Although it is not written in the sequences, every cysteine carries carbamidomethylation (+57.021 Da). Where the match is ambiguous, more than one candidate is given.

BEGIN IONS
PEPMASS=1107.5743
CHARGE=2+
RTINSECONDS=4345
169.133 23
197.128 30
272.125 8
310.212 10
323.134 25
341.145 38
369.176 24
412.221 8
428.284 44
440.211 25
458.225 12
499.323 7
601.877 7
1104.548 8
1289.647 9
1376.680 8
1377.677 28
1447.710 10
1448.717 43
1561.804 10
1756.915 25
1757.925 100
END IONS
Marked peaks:
428.284,y4
499.323,y5
1104.548,y11
1289.647,y14
1376.680,y15
1447.710,y16
1756.915,y19
272.125,b3
458.225,b5
341.145,b4-H2O
440.211,b5-H2O
310.212,internal-PVI
Match: EAASVPVIASGGAGQASDFAPAIK (confidence 90%)
Mods: none | Calculated monoisotopic mass: 2213.1328 Da | Matched intensity: 40% | Measured neutral mass: 2213.134 Da | Order taken from the database: E1-A3, S4-V5, P6-I8, G11-A13, G14-F19, P21-K24

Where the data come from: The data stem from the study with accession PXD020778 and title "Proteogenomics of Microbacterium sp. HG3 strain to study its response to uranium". The origin of the sample is Microbacterium sp. Experimental condition: strain: HG3. Proteolysis: trypsin. Measurements were performed with Q Exactive HF as the instrument.